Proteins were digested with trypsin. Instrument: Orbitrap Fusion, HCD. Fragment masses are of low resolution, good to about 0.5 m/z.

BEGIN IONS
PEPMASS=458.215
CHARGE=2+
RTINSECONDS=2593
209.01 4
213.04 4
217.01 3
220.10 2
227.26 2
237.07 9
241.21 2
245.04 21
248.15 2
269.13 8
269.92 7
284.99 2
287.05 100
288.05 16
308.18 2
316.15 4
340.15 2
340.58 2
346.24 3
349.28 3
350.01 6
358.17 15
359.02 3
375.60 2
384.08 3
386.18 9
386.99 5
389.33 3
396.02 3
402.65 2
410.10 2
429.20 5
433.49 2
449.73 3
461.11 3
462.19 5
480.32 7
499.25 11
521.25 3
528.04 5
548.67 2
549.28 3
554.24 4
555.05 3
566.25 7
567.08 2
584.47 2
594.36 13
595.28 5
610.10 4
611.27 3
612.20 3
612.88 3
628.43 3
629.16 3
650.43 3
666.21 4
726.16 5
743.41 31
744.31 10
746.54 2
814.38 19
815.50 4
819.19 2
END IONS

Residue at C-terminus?
M, methionine.

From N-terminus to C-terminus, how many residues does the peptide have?
Residues: 8.

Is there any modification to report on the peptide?
No, none.

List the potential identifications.
TADELVHM
Reliability: 99%
Lower-ranked matches: none in contention

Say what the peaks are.
m/z 287.05: y2
m/z 386.18: y3
m/z 499.25: y4
m/z 743.41: y6
m/z 814.38: y7
m/z 269.13: y2-18
m/z 744.31: y6 isotope
m/z 815.50: y7 isotope